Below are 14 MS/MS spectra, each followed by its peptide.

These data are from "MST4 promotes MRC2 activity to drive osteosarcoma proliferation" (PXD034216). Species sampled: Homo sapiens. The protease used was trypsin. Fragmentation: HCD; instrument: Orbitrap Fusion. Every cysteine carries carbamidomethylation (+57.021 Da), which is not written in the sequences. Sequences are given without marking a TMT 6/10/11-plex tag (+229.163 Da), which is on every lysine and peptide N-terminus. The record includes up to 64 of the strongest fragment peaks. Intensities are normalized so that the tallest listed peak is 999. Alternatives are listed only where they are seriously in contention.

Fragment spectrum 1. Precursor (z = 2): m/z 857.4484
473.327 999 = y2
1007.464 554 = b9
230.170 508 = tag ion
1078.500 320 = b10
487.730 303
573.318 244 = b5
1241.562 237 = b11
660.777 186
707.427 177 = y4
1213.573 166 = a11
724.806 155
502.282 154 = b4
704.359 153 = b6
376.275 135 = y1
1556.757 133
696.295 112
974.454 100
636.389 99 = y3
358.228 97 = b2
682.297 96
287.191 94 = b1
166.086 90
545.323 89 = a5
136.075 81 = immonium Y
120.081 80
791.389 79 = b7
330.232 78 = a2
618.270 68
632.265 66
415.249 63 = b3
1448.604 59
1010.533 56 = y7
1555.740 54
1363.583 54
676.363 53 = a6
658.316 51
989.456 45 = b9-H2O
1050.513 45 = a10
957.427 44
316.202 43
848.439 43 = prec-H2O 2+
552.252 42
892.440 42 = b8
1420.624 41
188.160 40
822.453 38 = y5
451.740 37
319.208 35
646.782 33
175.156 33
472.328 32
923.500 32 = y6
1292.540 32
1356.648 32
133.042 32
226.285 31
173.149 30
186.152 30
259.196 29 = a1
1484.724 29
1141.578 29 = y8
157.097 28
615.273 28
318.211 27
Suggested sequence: GAGSAMSTDAYPK (confidence 99%)
From protein: Synaptosomal-associated protein 29 (SNAP29, O95721)
Residues: 179-191
Measured neutral mass: 1712.882 Da
Residues the ladder does not order: none

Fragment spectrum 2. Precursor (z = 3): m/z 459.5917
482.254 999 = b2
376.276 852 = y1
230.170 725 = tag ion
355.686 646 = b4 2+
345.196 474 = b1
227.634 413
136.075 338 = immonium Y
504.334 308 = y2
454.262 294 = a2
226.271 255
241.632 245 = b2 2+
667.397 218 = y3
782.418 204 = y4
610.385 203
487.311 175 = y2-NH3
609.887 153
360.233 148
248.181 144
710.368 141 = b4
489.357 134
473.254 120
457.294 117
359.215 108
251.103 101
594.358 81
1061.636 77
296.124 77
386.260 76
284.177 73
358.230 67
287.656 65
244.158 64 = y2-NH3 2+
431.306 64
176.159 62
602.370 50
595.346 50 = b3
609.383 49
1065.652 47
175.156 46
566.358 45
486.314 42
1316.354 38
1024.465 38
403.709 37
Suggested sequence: DHIDYQK (confidence 99%)
From protein: E3 SUMO-protein ligase ZNF451 (ZNF451, Q9Y4E5)
Residues: 69-75
Measured neutral mass: 1375.753 Da
Residues the ladder does not order: none

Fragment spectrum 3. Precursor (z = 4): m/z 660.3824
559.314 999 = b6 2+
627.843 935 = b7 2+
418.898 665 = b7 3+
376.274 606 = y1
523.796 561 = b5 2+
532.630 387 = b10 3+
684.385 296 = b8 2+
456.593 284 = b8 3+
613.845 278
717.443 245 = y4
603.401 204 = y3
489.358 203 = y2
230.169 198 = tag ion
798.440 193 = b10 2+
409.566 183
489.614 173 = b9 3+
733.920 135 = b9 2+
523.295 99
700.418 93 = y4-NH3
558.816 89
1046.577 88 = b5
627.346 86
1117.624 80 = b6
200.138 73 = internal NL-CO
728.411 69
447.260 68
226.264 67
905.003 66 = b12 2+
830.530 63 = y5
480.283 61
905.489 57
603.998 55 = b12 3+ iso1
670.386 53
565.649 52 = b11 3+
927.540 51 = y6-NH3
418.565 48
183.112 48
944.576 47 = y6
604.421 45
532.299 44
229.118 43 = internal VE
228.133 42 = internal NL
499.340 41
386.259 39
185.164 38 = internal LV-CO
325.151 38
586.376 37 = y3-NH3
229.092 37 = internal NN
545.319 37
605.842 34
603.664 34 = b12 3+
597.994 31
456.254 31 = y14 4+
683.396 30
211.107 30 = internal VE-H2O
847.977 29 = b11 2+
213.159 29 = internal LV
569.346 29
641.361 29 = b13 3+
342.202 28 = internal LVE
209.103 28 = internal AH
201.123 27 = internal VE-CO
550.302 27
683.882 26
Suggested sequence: TKENDAHLVEVNLNNIK (confidence 99%)
From protein: Tropomodulin-3 (TMOD3, Q9NYL9)
Residues: 193-209
Measured neutral mass: 2637.500 Da
Residues the ladder does not order: T1-E3, N4-D5

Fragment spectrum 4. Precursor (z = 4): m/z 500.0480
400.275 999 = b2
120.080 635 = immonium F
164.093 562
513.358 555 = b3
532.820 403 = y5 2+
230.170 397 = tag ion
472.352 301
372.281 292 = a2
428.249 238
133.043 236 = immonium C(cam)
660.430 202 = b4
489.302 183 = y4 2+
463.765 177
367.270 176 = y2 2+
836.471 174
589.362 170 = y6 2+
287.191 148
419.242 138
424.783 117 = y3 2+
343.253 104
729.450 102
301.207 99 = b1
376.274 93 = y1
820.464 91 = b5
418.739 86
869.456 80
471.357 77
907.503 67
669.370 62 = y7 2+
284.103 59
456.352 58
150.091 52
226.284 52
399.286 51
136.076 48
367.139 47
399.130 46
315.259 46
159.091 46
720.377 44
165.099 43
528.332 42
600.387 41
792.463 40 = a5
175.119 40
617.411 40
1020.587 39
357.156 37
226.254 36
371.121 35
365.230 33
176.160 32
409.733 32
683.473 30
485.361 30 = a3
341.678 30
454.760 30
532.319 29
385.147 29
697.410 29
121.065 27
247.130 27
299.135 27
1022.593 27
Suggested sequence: AVLFCLSEDKK (confidence 99%)
From protein: Cofilin-1 (CFL1, P23528)
Residues: 35-45
Measured neutral mass: 1996.163 Da
Residues the ladder does not order: none

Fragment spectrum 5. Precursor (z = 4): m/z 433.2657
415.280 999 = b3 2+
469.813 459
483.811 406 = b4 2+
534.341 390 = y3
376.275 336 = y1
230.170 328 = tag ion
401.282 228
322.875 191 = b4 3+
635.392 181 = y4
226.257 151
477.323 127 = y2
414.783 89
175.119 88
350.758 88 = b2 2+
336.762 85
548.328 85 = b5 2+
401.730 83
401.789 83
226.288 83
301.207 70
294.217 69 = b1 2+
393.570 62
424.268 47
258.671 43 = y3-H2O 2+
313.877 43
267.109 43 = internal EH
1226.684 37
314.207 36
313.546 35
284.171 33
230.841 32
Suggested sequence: KIEHETGTK (confidence 99%)
From protein: Insulin-like growth factor 2 mRNA-binding protein 2 (IGF2BP2, Q9Y6M1)
Residues: 299-307
Measured neutral mass: 1729.034 Da
Residues the ladder does not order: none

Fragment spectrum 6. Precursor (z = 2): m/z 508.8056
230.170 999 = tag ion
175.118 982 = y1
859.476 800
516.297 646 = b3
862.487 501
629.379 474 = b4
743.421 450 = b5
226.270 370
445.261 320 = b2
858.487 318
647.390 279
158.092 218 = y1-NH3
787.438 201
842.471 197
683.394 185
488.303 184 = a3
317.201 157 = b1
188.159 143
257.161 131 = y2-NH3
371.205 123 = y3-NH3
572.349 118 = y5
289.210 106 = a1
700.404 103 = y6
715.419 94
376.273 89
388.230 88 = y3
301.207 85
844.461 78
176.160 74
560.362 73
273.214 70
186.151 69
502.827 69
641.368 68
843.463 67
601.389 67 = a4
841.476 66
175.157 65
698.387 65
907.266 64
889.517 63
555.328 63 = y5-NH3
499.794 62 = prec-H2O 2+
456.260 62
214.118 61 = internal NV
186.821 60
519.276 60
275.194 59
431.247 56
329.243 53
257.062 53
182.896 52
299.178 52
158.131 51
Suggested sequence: SQALNVR (confidence 95%)
From protein: AP-4 complex subunit mu-1 (AP4M1, O00189)
Residues: 325-331
Measured neutral mass: 1015.597 Da
Residues the ladder does not order: none

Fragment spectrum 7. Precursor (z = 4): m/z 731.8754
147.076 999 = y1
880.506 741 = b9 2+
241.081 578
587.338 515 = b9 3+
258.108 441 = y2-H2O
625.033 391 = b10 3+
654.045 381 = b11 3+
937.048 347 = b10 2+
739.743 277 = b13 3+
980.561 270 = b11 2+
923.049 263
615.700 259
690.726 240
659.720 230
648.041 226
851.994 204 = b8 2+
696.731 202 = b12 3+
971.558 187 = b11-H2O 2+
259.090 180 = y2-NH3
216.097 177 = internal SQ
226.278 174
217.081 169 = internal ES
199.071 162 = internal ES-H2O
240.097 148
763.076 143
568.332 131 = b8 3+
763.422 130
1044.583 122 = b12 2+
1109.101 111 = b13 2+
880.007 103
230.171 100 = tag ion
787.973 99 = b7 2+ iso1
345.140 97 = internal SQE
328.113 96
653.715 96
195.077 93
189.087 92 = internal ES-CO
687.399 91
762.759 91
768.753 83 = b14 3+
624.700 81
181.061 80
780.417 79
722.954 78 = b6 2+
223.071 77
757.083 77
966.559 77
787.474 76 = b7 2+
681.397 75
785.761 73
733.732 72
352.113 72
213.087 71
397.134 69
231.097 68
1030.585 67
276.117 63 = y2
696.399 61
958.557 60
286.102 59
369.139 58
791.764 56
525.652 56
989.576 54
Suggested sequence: KLEKEEEEGISQESSEEEQ (confidence 99%)
From protein: High mobility group protein HMG-I/HMG-Y (HMGA1, P17096)
Residues: 89-107
Measured neutral mass: 2923.472 Da
Residues the ladder does not order: K1-E6, S15-E17

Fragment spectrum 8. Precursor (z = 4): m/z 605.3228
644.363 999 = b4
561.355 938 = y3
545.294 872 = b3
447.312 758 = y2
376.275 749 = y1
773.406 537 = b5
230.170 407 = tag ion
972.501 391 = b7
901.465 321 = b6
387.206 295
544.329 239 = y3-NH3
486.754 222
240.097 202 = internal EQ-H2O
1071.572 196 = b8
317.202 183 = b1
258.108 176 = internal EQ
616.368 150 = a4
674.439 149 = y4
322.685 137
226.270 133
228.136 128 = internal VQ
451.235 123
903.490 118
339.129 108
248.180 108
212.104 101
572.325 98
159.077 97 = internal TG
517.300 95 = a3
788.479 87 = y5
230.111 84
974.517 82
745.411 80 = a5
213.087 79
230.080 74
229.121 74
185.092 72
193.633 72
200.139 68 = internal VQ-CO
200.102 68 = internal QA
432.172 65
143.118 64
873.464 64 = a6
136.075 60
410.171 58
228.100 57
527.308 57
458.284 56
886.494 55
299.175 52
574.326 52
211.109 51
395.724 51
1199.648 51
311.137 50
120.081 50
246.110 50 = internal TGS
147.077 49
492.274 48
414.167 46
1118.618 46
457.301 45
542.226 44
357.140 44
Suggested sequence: SPMVEQAVQTGSADNLNAK (confidence 99%)
From protein: Protein LSM14 homolog B (LSM14B, Q9BX40)
Residues: 154-172
Measured neutral mass: 2417.262 Da
Residues the ladder does not order: P2-M3, Q9-D14

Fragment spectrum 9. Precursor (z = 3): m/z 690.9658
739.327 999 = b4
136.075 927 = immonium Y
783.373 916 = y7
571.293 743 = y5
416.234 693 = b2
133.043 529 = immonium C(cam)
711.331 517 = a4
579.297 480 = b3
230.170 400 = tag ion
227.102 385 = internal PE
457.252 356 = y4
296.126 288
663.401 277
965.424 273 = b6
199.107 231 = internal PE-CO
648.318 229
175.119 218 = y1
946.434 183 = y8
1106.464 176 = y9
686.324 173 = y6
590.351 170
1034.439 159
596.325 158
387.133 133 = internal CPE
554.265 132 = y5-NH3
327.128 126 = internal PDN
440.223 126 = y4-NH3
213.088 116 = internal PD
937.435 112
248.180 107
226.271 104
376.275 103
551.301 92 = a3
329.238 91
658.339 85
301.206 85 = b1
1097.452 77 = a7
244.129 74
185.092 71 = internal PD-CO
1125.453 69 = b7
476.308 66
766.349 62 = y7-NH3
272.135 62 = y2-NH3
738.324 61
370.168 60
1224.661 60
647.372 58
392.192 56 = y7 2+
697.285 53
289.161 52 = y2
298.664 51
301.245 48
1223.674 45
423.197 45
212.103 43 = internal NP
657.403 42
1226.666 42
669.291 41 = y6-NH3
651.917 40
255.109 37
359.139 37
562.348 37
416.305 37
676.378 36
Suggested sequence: ADYCPECYPDNPANR (confidence 99%)
From protein: Torsin-1A-interacting protein 2, isoform IFRG15 (TOR1AIP2, Q9H496)
Residues: 46-60
Measured neutral mass: 2069.876 Da
Residues the ladder does not order: P5-E6, P12-A13

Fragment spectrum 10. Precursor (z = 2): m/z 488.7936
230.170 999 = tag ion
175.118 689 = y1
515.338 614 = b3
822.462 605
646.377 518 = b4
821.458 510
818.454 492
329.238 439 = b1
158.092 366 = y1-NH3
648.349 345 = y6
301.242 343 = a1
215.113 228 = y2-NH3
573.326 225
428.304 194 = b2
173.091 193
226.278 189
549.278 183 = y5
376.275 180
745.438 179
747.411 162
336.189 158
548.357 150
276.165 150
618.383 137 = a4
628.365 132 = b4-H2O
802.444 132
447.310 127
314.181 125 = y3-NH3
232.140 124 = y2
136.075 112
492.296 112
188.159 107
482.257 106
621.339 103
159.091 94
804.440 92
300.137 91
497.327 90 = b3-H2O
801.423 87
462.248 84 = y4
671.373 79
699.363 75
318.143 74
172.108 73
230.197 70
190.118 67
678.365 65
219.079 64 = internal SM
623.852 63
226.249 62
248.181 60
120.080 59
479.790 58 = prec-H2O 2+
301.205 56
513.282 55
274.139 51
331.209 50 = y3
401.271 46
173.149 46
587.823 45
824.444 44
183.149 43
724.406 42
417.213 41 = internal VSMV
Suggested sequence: VVSMVGR (confidence 99%)
From protein: DNA polymerase delta catalytic subunit (POLD1, P28340)
Residues: 448-454
Measured neutral mass: 975.573 Da
Residues the ladder does not order: none

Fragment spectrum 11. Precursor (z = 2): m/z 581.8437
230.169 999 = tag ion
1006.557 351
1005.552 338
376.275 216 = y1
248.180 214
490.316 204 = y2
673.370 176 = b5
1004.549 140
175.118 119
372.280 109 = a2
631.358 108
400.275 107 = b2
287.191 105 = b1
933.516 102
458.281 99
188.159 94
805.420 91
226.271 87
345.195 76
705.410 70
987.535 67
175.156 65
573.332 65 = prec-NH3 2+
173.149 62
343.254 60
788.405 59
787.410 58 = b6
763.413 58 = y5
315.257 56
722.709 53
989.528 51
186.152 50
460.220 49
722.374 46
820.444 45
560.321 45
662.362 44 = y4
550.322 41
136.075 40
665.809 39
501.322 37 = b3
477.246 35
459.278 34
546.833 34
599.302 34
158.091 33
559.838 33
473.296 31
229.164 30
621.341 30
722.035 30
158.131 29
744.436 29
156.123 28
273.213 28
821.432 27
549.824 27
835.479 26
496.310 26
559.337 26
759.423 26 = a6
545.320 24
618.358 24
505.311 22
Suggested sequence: GITGDNK (confidence 95%)
From protein: WD repeat-containing protein 19 (WDR19, Q8NEZ3)
Residues: 801-807
Measured neutral mass: 1161.673 Da
Residues the ladder does not order: G4-D5

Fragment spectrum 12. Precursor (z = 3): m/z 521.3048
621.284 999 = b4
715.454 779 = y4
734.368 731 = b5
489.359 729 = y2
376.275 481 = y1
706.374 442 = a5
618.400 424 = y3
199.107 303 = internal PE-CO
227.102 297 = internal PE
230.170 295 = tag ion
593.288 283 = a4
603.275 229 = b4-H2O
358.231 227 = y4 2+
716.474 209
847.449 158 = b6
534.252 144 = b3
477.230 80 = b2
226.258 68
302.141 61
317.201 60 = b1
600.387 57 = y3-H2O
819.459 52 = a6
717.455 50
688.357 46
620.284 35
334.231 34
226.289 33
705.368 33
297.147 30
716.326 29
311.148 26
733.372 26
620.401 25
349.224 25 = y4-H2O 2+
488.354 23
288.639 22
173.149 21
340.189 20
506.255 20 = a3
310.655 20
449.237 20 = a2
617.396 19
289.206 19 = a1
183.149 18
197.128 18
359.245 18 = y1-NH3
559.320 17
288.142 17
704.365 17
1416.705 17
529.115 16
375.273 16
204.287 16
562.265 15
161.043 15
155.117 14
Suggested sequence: SCGSLLPELK (confidence 99%)
From protein: Leucine-rich PPR motif-containing protein, mitochondrial (LRPPRC, P42704)
Residues: 129-138
Measured neutral mass: 1560.893 Da
Residues the ladder does not order: none

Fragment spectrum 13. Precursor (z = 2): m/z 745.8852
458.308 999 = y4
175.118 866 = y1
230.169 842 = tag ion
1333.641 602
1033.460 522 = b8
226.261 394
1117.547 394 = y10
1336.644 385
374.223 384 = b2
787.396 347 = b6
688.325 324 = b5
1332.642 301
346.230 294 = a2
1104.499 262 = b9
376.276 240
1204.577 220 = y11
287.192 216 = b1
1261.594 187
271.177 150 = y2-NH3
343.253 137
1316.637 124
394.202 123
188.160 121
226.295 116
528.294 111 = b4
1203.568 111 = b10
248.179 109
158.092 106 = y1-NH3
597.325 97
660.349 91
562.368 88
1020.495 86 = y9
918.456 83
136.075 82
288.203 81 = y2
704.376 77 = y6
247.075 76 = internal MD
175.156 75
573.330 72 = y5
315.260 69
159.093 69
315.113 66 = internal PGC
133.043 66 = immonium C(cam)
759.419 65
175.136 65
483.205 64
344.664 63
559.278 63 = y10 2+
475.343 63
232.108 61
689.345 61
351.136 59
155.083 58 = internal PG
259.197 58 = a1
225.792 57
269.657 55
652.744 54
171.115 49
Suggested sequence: GSPGCVMDAVLR (confidence 99%)
From protein: Ankyrin repeat and SOCS box protein 1 (ASB1, Q9Y576)
Residues: 234-245
Measured neutral mass: 1489.756 Da
Residues the ladder does not order: none

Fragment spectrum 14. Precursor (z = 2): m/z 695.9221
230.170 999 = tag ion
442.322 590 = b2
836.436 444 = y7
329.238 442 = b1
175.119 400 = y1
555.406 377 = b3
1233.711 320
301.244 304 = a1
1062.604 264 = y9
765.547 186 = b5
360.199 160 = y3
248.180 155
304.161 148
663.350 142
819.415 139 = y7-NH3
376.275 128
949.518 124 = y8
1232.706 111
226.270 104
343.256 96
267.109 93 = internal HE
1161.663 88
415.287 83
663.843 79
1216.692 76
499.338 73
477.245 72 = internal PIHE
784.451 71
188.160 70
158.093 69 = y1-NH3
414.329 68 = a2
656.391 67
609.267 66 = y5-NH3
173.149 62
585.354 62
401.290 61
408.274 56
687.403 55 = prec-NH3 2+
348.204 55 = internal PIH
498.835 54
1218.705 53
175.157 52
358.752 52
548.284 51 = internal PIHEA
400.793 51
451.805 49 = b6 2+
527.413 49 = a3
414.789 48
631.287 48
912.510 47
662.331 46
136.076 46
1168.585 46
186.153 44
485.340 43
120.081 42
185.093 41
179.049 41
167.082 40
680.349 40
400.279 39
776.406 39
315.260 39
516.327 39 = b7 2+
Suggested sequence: VLIPIHEANR (confidence 99%)
From protein: Dedicator of cytokinesis protein 7 (DOCK7, Q96N67)
Residues: 1800-1809
Measured neutral mass: 1389.830 Da
Residues the ladder does not order: P4-I5, A8-N9